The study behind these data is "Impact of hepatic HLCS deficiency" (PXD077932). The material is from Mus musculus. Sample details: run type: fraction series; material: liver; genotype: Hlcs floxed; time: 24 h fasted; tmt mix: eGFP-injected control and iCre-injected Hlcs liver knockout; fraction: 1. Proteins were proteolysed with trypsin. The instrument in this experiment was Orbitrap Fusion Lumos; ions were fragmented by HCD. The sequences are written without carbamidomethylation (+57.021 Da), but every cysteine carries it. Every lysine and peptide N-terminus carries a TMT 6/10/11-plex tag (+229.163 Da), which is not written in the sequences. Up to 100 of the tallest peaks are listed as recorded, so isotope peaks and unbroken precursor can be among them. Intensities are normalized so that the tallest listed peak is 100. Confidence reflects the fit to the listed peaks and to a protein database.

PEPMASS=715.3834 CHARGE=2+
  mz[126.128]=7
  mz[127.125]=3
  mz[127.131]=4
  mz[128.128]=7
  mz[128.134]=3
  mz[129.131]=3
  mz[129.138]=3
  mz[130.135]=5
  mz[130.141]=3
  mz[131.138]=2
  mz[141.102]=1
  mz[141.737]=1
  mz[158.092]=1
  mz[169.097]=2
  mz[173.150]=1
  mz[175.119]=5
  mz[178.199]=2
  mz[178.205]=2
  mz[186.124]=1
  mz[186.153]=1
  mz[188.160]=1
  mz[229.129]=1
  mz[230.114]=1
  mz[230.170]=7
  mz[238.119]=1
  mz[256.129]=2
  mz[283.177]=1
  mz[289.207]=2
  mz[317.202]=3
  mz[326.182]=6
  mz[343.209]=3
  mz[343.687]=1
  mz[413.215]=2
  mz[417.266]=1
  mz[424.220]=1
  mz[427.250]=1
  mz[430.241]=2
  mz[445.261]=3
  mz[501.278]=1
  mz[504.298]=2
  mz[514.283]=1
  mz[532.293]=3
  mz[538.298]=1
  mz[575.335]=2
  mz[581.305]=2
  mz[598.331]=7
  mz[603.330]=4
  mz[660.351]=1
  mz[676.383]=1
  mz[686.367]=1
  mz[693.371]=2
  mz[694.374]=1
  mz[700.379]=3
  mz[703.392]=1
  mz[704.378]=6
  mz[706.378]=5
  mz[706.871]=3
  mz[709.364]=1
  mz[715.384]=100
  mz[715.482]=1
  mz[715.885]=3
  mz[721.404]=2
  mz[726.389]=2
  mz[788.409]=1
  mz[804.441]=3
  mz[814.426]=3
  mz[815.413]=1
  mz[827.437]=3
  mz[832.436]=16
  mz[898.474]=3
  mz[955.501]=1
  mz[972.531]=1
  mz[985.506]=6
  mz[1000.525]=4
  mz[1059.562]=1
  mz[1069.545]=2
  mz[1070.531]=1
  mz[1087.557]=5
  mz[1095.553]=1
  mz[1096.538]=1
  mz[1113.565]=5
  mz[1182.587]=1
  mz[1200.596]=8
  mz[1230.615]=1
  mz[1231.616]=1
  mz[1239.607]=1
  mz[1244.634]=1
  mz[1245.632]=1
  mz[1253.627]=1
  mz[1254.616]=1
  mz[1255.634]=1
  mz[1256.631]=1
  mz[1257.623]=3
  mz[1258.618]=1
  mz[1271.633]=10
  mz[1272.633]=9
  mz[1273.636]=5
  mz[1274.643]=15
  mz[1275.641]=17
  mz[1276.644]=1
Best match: SQSATQPASPAR
Confidence: 99%
Elemental formula: C56[13C]4H101N18[15N]O21; Mass error: -0.1 ppm; Bond coverage: 10 of 11; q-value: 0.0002; Source protein: Alpha-ketoglutarate-dependent dioxygenase alkB homolog 3 (Alkbh3, Q8K1E6); Position in protein: 20-31; Species: Mus musculus; Order not shown by the fragments: P10-A11
Peak annotations:
* 126.128 = reporter
* 127.125 = reporter
* 127.131 = reporter
* 128.128 = reporter
* 128.134 = reporter
* 129.131 = reporter
* 129.138 = reporter
* 130.135 = reporter
* 130.141 = reporter
* 131.138 = reporter
* 141.102 = int(PA-CO)
* 158.092 = y1-NH3
* 169.097 = int(PA)
* 175.119 = y1
* 229.129 = y2-NH3
* 230.114 = int(TQ)
* 230.170 = tag ion
* 238.119 = int(PAS-H2O)
* 256.129 = int(PAS)
* 289.207 = a1
* 317.202 = b1
* 326.182 = y3-NH3
* 343.209 = y3
* 413.215 = y4-NH3
* 417.266 = a2
* 424.220 = int(PASPA)
* 427.250 = b2-H2O
* 430.241 = y4
* 445.261 = b2
* 501.278 = y5
* 504.298 = a3
* 514.283 = b3-H2O
* 532.293 = b3
* 575.335 = a4
* 581.305 = y6-NH3
* 598.331 = y6
* 603.330 = b4
* 676.383 = a5
* 686.367 = b5-H2O
* 704.378 = b5
* 706.378 = prec-H2O++
* 706.871 = prec-NH3++
* 709.364 = y7-NH3
* 715.384 = prec++
* 715.885 = prec++ isotope
* 726.389 = y7
* 804.441 = a6
* 814.426 = b6-H2O
* 815.413 = b6-NH3
* 827.437 = y8
* 832.436 = b6
* 898.474 = y9
* 972.531 = a8
* 985.506 = y10
* 1000.525 = b8
* 1059.562 = a9
* 1069.545 = b9-H2O
* 1070.531 = b9-NH3
* 1087.557 = b9
* 1095.553 = y11-H2O
* 1096.538 = y11-NH3
* 1113.565 = y11